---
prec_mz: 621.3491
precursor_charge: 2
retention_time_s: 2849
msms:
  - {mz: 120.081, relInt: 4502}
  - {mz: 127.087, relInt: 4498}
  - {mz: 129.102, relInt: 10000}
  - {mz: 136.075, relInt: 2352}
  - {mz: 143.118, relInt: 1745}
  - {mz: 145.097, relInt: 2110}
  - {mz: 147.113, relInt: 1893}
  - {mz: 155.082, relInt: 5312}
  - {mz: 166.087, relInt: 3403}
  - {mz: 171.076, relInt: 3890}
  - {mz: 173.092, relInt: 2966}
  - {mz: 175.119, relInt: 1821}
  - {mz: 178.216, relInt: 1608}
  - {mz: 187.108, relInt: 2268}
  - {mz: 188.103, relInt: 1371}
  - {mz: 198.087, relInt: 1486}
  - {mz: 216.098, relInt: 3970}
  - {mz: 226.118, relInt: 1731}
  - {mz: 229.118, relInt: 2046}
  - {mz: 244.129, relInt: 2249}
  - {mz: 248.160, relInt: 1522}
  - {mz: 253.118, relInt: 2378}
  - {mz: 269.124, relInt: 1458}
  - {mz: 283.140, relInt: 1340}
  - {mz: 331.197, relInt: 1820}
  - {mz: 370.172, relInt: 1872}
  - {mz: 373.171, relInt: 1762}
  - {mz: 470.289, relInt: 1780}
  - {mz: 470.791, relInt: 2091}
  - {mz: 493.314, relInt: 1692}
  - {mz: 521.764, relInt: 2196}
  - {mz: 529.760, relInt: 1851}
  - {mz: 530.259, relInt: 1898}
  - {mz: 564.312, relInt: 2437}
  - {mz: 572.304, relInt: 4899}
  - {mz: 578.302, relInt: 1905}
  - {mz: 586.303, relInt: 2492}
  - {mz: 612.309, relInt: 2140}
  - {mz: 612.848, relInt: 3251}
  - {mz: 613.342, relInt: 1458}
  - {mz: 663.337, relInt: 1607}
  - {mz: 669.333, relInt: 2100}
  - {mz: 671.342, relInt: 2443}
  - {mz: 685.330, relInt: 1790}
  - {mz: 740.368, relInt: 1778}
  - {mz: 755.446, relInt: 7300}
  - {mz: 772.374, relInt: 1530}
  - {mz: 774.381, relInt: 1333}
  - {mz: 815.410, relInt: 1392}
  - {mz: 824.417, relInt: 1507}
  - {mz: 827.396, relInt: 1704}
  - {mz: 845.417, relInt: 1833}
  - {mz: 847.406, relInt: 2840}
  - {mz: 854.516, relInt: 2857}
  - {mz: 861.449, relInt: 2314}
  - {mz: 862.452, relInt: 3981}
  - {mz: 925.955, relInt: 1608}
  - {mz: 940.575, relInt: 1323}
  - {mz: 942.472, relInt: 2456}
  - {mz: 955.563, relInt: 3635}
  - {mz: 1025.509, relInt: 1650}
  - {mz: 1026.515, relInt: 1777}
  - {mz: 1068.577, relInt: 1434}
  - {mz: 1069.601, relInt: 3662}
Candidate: ATNTVYVFAKK
How sure: 99%
Other possibilities: nothing close
Matched intensity: 32%
Backbone bonds with an ion: 6 of 10
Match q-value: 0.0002
Species: Homo sapiens
What each peak is: 129.102 (y1-H2O+); 755.446 (y6+); 155.082 (b2-H2O+); 120.081 (immonium F); 1069.601 (y9+); 955.563 (y8+); 173.092 (b2+); 854.516 (y7+); 136.075 (immonium Y); 145.097 (a2+); 147.113 (y1+); 370.172 (b4-H2O+); 493.314 (y4+); 269.124 (b3-H2O+)

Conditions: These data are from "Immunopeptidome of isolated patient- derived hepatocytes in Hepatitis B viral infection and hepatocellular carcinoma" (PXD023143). The sample material stems from Homo sapiens. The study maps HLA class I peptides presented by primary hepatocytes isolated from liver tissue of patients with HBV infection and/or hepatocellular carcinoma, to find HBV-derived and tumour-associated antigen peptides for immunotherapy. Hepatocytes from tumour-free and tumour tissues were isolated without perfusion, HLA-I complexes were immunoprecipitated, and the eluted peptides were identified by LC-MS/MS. Sample details: extract: HLA-I bound peptides (immunoprecipitation). These peptides were analyzed without prior protease digestion. Acquired on Orbitrap Fusion Lumos with HCD.